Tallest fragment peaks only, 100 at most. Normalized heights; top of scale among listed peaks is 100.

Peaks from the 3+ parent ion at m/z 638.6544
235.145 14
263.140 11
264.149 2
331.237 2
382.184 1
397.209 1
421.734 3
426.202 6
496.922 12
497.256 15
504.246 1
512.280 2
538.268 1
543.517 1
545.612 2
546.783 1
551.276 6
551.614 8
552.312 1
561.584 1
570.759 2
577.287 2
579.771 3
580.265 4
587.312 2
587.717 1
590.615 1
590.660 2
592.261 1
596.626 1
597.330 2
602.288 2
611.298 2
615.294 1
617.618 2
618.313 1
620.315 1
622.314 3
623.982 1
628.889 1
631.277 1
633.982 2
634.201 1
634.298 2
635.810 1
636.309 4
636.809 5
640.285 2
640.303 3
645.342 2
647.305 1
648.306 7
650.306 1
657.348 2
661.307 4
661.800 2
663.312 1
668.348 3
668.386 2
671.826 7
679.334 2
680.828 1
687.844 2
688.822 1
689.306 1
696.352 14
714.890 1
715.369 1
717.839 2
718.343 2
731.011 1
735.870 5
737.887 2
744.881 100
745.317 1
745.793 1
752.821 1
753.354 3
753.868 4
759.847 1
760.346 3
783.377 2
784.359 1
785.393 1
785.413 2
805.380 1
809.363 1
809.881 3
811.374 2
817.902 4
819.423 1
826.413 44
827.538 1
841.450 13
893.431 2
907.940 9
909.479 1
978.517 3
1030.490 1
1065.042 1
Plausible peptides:
1. VYYPGLENHPFHEIAK, secure, 99%
Modified residues: none
Calculated mass: 1912.9472 Da
Cleavages seen: 11 of 15
Measured neutral mass: 1912.941 Da
Peak labels: 331.237 [y3 +IAK]; 597.330 [y5 +HE]; 841.450 [y7 +PF]; 978.517 [y8 +H]; 546.783 [y9^2+ +N]; 611.298 [y10^2+ +E]; 696.352 [y12^2+ +GL]; 744.881 [y13^2+ +P]; 496.922 [y13^3+]; 826.413 [y14^2+ +Y]; 551.276 [y14^3+]; 907.940 [y15^2+ +Y]; 263.140 [b2 +VY]; 426.202 [b3 +Y]; 580.265 [b5 +PG]; 538.268 [y9-NH3^2+]; 602.288 [y10-H2O^2+]; 687.844 [y12-NH3^2+]; 735.870 [y13-H2O^2+]; 817.902 [y14-NH3^2+]; 650.306 [b11-H2O^2+]; 783.377 [b13-H2O^2+]; 235.145 [a2]; 382.184 [internal-HPF]; 397.209 [internal-PGLE]; 648.306 [internal-PGLENH]; 497.256 [y13^3+ iso1]; 551.614 [y14^3+ iso1]

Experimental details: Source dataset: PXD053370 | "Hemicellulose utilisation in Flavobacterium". Species of origin: Flavobacterium sp. F52. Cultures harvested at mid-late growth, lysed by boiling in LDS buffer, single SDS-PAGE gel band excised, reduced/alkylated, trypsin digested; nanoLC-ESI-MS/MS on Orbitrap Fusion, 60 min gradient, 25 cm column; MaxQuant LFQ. Recorded for this sample: strain: DSM2064 (UW101); material: whole cells; medium: minimal A medium with xyloglucan. Protein cleavage by trypsin. Acquisition instrument: Orbitrap Fusion.